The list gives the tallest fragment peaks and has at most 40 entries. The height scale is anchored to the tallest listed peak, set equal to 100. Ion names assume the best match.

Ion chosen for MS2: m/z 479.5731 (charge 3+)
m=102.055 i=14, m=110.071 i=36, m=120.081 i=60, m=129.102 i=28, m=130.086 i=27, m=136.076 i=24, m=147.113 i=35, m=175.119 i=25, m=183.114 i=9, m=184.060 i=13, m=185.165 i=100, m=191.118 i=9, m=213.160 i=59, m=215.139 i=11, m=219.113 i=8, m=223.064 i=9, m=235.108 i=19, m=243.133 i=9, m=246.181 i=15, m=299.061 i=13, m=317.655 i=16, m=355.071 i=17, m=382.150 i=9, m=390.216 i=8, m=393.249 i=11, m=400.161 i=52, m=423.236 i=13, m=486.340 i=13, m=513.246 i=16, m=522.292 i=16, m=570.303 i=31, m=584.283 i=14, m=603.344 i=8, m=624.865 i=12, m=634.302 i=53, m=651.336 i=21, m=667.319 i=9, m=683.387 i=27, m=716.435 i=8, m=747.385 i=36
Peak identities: [(147.113, "y1 +K"), (246.181, "y2 +V"), (393.249, "y3 +F"), (522.292, "y4 +E"), (651.336, "y5 +E"), (400.161, "b3 +DFH"), (513.246, "b4 +I"), (584.283, "b5 +A"), (129.102, "y1-H2O"), (130.086, "y1-NH3"), (317.655, "y5-NH3^2"), (382.150, "b3-H2O"), (667.319, "b6-H2O"), (235.108, "a2"), (423.236, "internal-HIAT"), (102.055, "imm(E)"), (110.071, "imm(H)"), (120.081, "imm(F)")]
Proposed peptides:
1. DFHIATTEEFVK (0.99)
PTMs: none | Formula: C66H97N15O21 | Share of listed intensity explained: 45% | Bond coverage: 8 of 11 | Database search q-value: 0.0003 | Stretches of unproven order: D1-H3

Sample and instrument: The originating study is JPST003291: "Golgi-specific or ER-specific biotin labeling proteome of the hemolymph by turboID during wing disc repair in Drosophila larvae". Taxon: Drosophila melanogaster. Recorded for this sample: material: larval hemolymph; genotype: fat body Mgat2-V5-TurboID (Golgi-targeted); treatment: wing disc ablation. Digestion enzyme: trypsin. Spectra were acquired by HCD fragmentation; the instrument was Q Exactive.